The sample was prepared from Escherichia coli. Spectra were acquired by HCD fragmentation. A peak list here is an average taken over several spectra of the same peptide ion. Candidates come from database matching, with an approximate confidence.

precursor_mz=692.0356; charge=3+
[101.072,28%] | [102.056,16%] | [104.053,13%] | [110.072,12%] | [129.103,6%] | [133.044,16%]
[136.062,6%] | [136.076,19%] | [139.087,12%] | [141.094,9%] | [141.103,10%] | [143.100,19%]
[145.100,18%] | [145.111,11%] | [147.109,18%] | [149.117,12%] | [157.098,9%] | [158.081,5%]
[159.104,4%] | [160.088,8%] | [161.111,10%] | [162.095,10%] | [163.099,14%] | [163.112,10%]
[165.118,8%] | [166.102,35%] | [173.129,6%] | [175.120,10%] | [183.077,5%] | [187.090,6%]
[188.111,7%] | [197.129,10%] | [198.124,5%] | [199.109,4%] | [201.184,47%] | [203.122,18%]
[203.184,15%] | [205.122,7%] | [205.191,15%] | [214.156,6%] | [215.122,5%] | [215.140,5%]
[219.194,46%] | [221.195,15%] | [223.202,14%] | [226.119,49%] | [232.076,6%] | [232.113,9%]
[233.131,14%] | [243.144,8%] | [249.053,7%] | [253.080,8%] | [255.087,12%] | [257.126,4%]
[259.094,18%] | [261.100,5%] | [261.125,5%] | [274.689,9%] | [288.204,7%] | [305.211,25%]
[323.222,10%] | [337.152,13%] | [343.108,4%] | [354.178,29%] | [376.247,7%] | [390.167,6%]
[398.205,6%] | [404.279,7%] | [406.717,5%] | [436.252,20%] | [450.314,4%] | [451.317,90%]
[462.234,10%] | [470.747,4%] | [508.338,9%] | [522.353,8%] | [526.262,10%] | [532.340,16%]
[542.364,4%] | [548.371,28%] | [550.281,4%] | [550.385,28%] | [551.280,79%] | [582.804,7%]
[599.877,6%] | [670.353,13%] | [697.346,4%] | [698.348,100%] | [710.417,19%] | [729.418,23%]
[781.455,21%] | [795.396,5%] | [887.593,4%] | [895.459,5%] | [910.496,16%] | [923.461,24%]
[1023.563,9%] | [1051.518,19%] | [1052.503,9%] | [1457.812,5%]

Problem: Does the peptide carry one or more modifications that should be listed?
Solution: Yes. Modification list: an iTRAQ 8-plex tag on the N-terminus, carbamidomethylation on C10 and an iTRAQ 8-plex tag on K12.

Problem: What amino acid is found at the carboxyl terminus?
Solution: Lysine, i.e. K.

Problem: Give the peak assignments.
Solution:
ion	m/z
y1 +K(+304.21)	451.317
y2 +V	550.385
y3 +C(+57.02)	710.417
y4 +A	781.455
y5 +E	910.496
b1 +(+304.21)-M	436.252
b2 +D	551.280
b3 +F	698.348
b4 +P	795.396
b5 +Q	923.461
b6 +Q	1051.518
a3	670.353
a5	895.459
internal PQQ	354.178
immonium Q	101.072
immonium E	102.056
immonium M	104.053
immonium C(cam)	133.044
intact tag	305.211

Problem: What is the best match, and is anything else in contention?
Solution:
1) (+304.21)-MDFPQQLEAC(+57.02)VK(+304.21) 99%

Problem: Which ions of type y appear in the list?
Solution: y1, y2, y3, y4 and y5.

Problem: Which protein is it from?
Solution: Farnesyl diphosphate synthase (ispA, P22939), residues 1 to 12.